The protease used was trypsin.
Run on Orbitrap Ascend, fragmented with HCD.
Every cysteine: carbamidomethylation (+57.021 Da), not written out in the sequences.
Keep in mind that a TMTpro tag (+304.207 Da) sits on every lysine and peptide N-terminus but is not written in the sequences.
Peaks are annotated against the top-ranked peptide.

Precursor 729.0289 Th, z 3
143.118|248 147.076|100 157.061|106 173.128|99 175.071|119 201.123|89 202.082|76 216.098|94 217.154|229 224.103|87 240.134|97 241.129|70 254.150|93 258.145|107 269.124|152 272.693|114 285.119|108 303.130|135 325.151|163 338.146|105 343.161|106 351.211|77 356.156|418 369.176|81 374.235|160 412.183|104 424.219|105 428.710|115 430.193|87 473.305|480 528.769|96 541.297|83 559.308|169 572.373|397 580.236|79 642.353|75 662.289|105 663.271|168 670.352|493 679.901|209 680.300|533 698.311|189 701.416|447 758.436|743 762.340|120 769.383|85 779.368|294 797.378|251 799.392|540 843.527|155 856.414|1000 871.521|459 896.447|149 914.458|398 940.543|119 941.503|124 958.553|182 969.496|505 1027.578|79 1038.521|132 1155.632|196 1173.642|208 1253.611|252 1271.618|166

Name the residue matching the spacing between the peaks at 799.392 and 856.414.
Between the peaks lies a gap of 57.022, matching glycine (G), for which the residue mass is 57.021.

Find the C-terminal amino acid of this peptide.
V (valine).

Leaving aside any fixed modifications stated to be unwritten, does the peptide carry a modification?
Yes, it is modified: phosphorylation on S1.

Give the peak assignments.
int SS-CO 147.08; int SS-H2O 157.06; int IS-CO 173.13; int SS 175.07; int IS 201.12; int NS 202.08; int SQ 216.10; y2 217.15; int GIS-H2O 240.13; int GIS 258.15; int PGN 269.12; int SSQ-H2O 285.12; int SSQ 303.13; int PSGT 343.16; int PGNS 356.16; b2-H3PO4 473.31; y6-H2O 541.30; y6 559.31; b3-H3PO4 572.37; a3 642.35; b3 670.35; b4-H3PO4 701.42; b5-H3PO4 758.44; b4 799.39; b5 856.41; b6-H3PO4 871.52; y10-H2O 896.45; y10 914.46; a6 941.50; b7-H3PO4 958.55; b6 969.50; b7-H2O 1038.52; b9-H3PO4 1173.64; b9-H2O 1253.61; b9 1271.62

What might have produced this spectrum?
S(+79.97)VVEGISSQPGNSPSGTVV (near certain, 99%)